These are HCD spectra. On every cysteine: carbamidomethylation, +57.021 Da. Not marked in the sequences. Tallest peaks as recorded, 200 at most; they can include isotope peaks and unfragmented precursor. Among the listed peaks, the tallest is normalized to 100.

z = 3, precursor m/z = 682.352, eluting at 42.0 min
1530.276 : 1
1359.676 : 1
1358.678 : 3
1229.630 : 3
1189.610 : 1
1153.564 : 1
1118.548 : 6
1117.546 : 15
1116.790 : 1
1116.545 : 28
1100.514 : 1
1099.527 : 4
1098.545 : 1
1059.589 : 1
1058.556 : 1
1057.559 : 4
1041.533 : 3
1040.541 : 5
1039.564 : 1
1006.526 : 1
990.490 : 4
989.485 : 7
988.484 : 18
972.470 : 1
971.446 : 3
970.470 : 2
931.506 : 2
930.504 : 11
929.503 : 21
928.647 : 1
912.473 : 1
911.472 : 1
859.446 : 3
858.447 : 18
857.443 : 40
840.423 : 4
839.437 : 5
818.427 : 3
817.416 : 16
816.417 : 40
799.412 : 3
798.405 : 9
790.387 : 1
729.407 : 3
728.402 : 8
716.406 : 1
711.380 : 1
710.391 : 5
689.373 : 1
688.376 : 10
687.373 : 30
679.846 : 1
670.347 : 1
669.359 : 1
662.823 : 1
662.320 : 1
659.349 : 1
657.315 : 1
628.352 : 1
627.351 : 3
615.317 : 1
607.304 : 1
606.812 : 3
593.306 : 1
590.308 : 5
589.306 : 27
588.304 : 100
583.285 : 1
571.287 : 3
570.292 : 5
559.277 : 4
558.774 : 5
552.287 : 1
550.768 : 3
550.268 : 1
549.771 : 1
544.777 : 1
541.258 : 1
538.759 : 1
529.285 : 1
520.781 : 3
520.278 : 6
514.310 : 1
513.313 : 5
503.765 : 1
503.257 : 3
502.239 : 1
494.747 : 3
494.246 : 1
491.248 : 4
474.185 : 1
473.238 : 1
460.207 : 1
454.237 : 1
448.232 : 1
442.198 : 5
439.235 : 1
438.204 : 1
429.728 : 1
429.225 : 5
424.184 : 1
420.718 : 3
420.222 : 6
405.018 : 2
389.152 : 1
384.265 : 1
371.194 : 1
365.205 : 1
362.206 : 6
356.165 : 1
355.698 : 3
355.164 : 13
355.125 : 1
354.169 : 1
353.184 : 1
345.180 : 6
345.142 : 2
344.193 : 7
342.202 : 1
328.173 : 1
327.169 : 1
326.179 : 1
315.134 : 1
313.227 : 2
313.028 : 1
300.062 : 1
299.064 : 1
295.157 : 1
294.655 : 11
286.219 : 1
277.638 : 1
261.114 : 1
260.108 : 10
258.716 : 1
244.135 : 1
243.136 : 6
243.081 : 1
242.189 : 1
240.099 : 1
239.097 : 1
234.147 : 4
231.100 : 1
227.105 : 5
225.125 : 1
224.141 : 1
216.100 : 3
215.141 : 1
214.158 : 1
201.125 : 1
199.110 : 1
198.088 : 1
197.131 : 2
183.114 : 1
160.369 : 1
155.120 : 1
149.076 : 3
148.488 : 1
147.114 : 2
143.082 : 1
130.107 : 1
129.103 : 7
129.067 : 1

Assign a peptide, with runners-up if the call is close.
KLAAENTEMQIEVPEQSK
Est. probability: 99%

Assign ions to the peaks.
y1-H2O = 129.103, y1-H2O iso1 = 130.107, internal-AA = 143.082, y1 = 147.114, internal-VP = 197.131, internal-NT-H2O = 198.088, internal-PE-CO = 199.110, internal-IE-CO = 215.141, internal-NT = 216.100, internal-IE-H2O = 225.125, internal-PE = 227.105, internal-TE = 231.100, y2 = 234.147, b2 = 242.189, internal-IE = 243.136, internal-MQ = 260.108, internal-MQ iso1 = 261.114, y5^2+ = 294.655, y5^2+ iso1 = 295.157, b3 = 313.227, internal-AEN = 315.134, internal-IEV = 342.202, y6^2+ = 344.193, internal-ENT = 345.142, y3-NH3 = 345.180, internal-QIE-H2O = 353.184, internal-PEQ = 355.164, b7-H2O^2+ = 355.698, internal-PEQ iso1 = 356.165, y3 = 362.206, internal-QIE = 371.194, b4 = 384.265, internal-EMQ = 389.152, b8-H2O^2+ = 420.222, b8^2+ = 429.225, b8^2+ iso1 = 429.728, internal-PEQS = 442.198, internal-VPEQ = 454.237, y4-H2O = 473.238, internal-ENTE = 474.185, y4 = 491.248, b9^2+ = 494.747, internal-EMQI = 502.239, b5 = 513.313, y9-H2O^2+ = 520.278, y9-H2O^2+ iso1 = 520.781, y9^2+ = 529.285, b10-H2O^2+ = 549.771, b10-NH3^2+ = 550.268, b10^2+ = 558.774, b10^2+ iso1 = 559.277, y5-H2O = 570.292, y5 = 588.304, y5 iso1 = 589.306, y5 iso2 = 590.308, b11-NH3^2+ = 606.812, b11^2+ = 615.317, b6 = 627.351, b6 iso1 = 628.352, y6-H2O = 669.359, y6-NH3 = 670.347, b12^2+ = 679.846, y6 = 687.373, y6 iso1 = 688.376, y6 iso2 = 689.373, b7-H2O = 710.391, b7-NH3 = 711.380, b7 = 728.402, b7 iso1 = 729.407, y7-H2O = 798.405, y7-H2O iso1 = 799.412, y7 = 816.417, y7 iso1 = 817.416, y7 iso2 = 818.427, b8-H2O = 839.437, b8-NH3 = 840.423, b8 = 857.443, b8 iso1 = 858.447, b8 iso2 = 859.446, y8 = 929.503, y8 iso1 = 930.504, y8 iso2 = 931.506, b9-H2O = 970.470, b9 = 988.484, b9 iso1 = 989.485, b9 iso2 = 990.490, y9-NH3 = 1040.541, y9 = 1057.559, y9 iso1 = 1058.556, b10-H2O = 1098.545, b10-NH3 = 1099.527, b10 = 1116.545, b10 iso1 = 1117.546, b10 iso2 = 1118.548, b11 = 1229.630, b12 = 1358.678, b12 iso1 = 1359.676

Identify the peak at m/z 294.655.
m/z 294.655 is assigned as y5^2+, that is, the last 5 residues (PEQSK), charge 2+.